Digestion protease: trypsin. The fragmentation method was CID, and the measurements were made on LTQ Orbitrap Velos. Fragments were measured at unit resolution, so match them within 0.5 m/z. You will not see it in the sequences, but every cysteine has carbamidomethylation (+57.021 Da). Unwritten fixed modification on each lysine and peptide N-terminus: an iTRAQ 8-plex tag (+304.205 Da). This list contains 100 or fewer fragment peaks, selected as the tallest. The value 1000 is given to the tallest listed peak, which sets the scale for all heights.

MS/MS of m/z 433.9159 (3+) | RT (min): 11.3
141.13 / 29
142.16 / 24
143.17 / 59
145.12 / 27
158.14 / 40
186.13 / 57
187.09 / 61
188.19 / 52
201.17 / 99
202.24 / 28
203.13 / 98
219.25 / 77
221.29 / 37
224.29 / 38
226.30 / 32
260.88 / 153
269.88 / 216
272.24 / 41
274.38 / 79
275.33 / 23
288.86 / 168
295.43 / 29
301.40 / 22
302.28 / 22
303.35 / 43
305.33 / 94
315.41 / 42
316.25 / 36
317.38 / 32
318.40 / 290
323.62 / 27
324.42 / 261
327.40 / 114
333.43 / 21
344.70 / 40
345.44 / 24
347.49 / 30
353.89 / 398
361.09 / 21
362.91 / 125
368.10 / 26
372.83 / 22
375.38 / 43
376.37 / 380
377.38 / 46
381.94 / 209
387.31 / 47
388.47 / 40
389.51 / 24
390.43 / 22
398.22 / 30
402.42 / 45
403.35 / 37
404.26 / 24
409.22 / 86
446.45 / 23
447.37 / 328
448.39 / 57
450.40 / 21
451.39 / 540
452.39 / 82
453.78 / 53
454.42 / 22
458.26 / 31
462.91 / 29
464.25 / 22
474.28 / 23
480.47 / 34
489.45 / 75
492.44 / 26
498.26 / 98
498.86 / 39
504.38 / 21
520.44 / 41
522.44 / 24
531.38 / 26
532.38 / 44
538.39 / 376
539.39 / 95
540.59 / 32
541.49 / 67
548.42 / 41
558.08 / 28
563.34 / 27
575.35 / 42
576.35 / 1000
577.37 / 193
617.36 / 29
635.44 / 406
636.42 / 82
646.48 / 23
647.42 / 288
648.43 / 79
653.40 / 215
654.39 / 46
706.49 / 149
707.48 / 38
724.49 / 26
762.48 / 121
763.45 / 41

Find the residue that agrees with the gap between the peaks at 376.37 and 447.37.
Between the peaks lies a gap of 71.00, matching alanine (A), for which the residue mass is 71.04.

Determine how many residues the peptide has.
7 amino acid residues.

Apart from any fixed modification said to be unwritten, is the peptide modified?
None.

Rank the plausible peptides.
AAEADSK, secure, 99%

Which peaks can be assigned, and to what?
269.88 (y2 2+) | 288.86 (b3 2+) | 324.42 (b4 2+) | 327.40 (y3 2+) | 353.89 (y4-H2O 2+) | 362.91 (y4 2+) | 376.37 (b1) | 377.38 (b1 13C) | 381.94 (b5 2+) | 447.37 (b2) | 448.39 (b2 13C) | 451.39 (y1) | 452.39 (y1 13C) | 538.39 (y2) | 539.39 (y2 13C) | 548.42 (a3) | 576.35 (b3) | 577.37 (b3 13C) | 635.44 (y3-H2O) | 647.42 (b4) | 648.43 (b4 13C) | 653.40 (y3) | 654.39 (y3 13C) | 706.49 (y4-H2O) | 724.49 (y4) | 762.48 (b5) | 763.45 (b5 13C)

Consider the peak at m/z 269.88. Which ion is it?
The ion at m/z 269.88 is y2 2+, corresponding to the last 2 residues (SK), charge 2+.